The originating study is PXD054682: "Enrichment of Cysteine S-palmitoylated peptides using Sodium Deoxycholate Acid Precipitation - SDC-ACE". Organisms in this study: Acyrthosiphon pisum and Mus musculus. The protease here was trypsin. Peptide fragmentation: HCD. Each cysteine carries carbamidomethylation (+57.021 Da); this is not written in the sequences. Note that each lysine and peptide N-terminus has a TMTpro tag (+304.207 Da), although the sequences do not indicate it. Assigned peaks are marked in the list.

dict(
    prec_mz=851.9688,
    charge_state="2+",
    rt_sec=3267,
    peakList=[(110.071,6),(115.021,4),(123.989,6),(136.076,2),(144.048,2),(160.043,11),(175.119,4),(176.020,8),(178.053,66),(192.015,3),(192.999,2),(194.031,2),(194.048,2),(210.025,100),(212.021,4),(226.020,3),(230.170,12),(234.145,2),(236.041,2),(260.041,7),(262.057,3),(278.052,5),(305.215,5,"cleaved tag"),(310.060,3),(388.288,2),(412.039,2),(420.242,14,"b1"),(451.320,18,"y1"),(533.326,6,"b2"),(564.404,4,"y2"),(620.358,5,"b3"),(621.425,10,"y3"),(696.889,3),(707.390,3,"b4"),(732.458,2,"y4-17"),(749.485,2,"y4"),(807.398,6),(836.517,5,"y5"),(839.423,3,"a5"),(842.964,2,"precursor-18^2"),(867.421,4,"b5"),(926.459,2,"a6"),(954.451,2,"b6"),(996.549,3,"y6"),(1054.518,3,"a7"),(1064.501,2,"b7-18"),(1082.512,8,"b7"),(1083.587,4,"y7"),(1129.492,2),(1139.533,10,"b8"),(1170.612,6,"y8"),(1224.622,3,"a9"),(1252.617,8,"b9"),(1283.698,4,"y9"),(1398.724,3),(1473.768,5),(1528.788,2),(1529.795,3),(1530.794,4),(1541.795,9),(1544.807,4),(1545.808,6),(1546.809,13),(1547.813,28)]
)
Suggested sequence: DISSCSQGIK (confidence 99%)
Modified residues: only the fixed ones; Formula: C59[13C]14H125N15[15N]4O24S; Calculated monoisotopic mass: 1701.9217 Da; Intensity explained: 29%; Backbone bonds with an ion: 9 of 9; Taxon: Mus musculus; Observed mass: 1701.923 Da